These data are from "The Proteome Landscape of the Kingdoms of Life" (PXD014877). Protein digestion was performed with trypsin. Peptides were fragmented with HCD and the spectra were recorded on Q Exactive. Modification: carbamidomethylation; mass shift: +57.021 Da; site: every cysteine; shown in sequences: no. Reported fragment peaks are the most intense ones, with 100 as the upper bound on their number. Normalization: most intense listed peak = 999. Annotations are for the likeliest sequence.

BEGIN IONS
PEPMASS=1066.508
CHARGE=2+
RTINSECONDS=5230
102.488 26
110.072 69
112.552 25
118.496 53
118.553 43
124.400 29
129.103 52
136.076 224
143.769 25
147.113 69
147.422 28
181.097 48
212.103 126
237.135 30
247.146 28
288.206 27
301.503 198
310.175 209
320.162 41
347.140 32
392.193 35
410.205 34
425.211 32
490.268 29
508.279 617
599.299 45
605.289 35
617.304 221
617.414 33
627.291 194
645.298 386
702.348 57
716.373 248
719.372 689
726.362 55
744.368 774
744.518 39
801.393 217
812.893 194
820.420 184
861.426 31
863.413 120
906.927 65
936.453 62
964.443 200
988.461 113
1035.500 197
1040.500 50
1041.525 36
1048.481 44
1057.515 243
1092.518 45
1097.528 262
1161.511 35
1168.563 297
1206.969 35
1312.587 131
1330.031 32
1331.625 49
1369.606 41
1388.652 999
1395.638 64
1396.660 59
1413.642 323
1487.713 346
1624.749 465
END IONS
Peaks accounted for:
* 1388.65 = y13+
* 744.37 = b7+
* 719.37 = y6+
* 508.28 = y4+
* 1624.75 = b16+
* 645.30 = b6+
* 1487.71 = y14+
* 1413.64 = b14+
* 1168.56 = y11+
* 1097.53 = y10+
* 716.37 = a7+
* 1057.52 = precursor-H2O++
* 136.08 = imm(Y)
* 617.30 = a6+
* 801.39 = b8+
* 310.18 = y2+
* 964.44 = b9+
* 1035.50 = b10+
* 627.29 = b6-H2O+
* 812.89 = y15++
* 820.42 = y7+
* 1312.59 = b13+
* 212.10 = internal PN
* 863.41 = y16++
* 988.46 = y18++
* 110.07 = imm(H)
* 147.11 = y1+
* 906.93 = y17++
* 1395.64 = b14-H2O+
* 936.45 = a9+
* 702.35 = y6-NH3+
* 726.36 = b7-H2O+
* 129.10 = a2+
* 1040.50 = y9+
* 1331.63 = y12+
* 1092.52 = b11+
* 320.16 = b3+
* 605.29 = y5-NH3+
* 410.21 = internal TPNP
* 425.21 = internal STHV
* 237.14 = internal HV
* 490.27 = y4-H2O+
Top hit: GVYSTHVGYAGGYTPNPTYK (99%)
Calculated monoisotopic mass: 2131.0011 Da; Bond coverage: 15 of 19; Taxon: Gallus gallus; Order taken from the database: G1-V2, G12-Y13, P15-N16, P17-T18